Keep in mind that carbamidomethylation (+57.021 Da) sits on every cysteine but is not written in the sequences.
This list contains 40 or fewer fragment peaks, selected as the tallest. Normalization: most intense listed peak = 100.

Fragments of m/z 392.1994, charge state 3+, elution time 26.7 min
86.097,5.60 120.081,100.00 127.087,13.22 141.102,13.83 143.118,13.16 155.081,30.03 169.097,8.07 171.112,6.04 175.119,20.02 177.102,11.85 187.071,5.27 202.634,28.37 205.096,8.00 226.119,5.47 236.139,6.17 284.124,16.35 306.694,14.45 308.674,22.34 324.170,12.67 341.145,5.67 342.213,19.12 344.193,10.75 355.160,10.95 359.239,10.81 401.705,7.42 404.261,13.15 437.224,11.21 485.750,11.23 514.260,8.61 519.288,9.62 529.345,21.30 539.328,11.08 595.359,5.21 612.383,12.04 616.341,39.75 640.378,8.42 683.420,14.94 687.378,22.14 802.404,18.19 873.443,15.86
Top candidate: FGPADAPDTKR (prob. 0.99)
Modifications: none
Chemical formula: C51H79N15O17
Precursor error: -1.2 ppm
Backbone bonds with an ion: 9 of 10
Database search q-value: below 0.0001
Protein's organism: Amycolatopsis mediterranei
Observed mass: 1173.576 Da
Stretches of unproven order: T9-K10
Matched peaks: 120.081 immonium F | 616.341 y5 | 155.081 int. GP | 202.634 y3²⁺ | 308.674 y5²⁺ | 687.378 y6 | 175.119 y1 | 802.404 y7 | 284.124 int. PAD | 873.443 y8 | 141.102 int. PA-CO | 127.087 int. GP-CO | 404.261 y3 | 324.170 y9³⁺ | 177.102 a2 | 485.750 y9²⁺ | 437.224 y8²⁺ | 355.160 int. PADA | 344.193 y6²⁺ | 519.288 y4 | 514.260 y10²⁺ | 169.097 int. PA | 205.096 b2 | 401.705 y7²⁺ | 341.145 int. GPAD | 226.119 int. GPA | 187.071 int. AD

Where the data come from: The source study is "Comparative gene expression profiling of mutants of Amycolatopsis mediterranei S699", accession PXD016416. Species sampled: Amycolatopsis mediterranei S699. Recorded for this sample: material: cells. Enzymatic digestion was performed using trypsin. Run on Q Exactive.